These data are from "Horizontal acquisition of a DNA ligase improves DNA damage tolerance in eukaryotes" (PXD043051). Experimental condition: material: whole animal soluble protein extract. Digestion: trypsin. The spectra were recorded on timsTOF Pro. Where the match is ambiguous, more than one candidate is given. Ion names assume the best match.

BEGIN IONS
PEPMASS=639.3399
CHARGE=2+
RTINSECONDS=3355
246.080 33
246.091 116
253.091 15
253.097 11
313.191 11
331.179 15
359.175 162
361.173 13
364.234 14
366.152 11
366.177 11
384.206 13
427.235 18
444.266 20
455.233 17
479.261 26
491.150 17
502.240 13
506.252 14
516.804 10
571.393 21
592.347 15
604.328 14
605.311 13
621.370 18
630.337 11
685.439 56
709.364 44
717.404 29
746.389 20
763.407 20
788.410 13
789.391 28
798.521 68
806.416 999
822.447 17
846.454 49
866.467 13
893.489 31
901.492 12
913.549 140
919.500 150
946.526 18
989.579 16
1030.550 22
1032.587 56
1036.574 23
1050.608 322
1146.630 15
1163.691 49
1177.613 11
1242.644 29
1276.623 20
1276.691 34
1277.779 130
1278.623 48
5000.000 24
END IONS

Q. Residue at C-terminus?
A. R, that is, arginine.

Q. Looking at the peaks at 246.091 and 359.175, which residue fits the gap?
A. Difference 113.084, in line with leucine or isoleucine (L/I) (residue mass 113.084).

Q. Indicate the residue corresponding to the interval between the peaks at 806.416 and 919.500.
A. A residue mass of 113.084, that of leucine or isoleucine (L/I), matches the observed gap of 113.084.

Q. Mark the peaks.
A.
- b2, 246.091
- a3, 331.179
- b3, 359.175
- b4-NH3, 455.233
- y5-NH3, 605.311
- parent-H2O(2+), 630.337
- y6, 709.364
- y7-H2O, 788.410
- y7-NH3, 789.391
- y7, 806.416
- y8-H2O, 901.492
- y8, 919.500
- y9, 1032.587
- y10, 1146.630

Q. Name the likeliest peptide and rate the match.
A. MNLIPSNYIGR (99%)

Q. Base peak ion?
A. The peak at m/z 806.416 is the ion y7, which here means the last 7 residues (PSNYIGR), charge 1+.

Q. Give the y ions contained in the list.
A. y6, y7, y8, y9 and y10.